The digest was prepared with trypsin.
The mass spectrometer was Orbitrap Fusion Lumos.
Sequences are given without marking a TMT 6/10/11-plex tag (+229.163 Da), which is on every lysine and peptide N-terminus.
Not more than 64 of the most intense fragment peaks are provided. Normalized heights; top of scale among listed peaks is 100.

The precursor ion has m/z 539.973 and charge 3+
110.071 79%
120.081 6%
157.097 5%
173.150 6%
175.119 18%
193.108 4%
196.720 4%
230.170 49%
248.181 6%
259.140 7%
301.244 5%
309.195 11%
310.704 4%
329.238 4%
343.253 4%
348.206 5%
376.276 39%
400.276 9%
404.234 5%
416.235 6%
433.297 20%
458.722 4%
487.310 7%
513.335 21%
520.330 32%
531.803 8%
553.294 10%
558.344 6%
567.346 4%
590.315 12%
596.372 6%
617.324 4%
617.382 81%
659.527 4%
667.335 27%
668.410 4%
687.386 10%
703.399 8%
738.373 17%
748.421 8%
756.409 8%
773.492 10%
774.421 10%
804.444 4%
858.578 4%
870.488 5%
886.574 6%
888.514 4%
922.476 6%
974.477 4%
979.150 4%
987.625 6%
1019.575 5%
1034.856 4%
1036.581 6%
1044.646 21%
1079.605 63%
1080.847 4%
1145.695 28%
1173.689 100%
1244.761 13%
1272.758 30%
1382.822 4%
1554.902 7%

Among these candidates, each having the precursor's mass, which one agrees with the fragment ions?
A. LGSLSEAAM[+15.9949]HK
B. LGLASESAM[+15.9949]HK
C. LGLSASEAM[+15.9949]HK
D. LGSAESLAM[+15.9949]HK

Choose D, LGSAESLAM[+15.9949]HK. Totals of matched b and y ions: 5 for A, 4 for B, 4 for C and 8 for D.

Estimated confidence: 99%
Interpreted peaks: 376.276 y(1); 513.335 y(2); 343.253 b(1); 400.276 b(2); 487.310 b(3); 558.344 b(4); 687.386 b(5); 774.421 b(6); 596.372 y(3)-CH4SO; 756.409 b(6)-H2O; 110.071 Imm-H; 230.170 intact tag